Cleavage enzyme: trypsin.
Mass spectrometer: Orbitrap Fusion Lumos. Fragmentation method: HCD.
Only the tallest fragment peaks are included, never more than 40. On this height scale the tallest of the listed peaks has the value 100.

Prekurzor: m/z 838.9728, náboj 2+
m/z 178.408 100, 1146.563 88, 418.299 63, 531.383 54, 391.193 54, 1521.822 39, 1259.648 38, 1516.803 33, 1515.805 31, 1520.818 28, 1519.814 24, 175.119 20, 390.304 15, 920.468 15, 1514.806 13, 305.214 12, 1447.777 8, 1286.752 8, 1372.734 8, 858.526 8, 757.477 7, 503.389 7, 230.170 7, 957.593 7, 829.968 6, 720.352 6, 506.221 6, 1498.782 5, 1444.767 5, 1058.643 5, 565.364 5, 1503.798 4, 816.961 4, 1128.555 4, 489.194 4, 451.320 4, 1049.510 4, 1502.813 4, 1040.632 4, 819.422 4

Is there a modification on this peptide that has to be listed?
Yes, the peptide is modified: a TMTpro tag on the N-terminus.

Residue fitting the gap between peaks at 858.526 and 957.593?
Subtraction gives 99.067, which matches the residue mass of valine (V) (99.068).

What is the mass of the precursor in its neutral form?
1675.931 Da, which is the difference m/z − 1.00728 multiplied by 2.

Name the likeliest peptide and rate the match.
[TMTpro]-LLPETVTIDSER
Estimated confidence: almost certain, 99%

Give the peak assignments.
175.12 -> y1, 305.21 -> cleaved tag, 390.30 -> a1, 391.19 -> y3, 418.30 -> b1, 489.19 -> y4-NH3, 503.39 -> a2, 506.22 -> y4, 531.38 -> b2, 720.35 -> y6, 757.48 -> b4, 819.42 -> y7, 829.97 -> prec-H2O^2+, 858.53 -> b5, 920.47 -> y8, 957.59 -> b6, 1040.63 -> b7-H2O, 1049.51 -> y9, 1058.64 -> b7, 1128.56 -> y10-H2O, 1146.56 -> y10, 1259.65 -> y11, 1286.75 -> b9

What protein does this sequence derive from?
Protein Njmu-R1 (C17orf75, Q9HAS0), residues 134 to 145.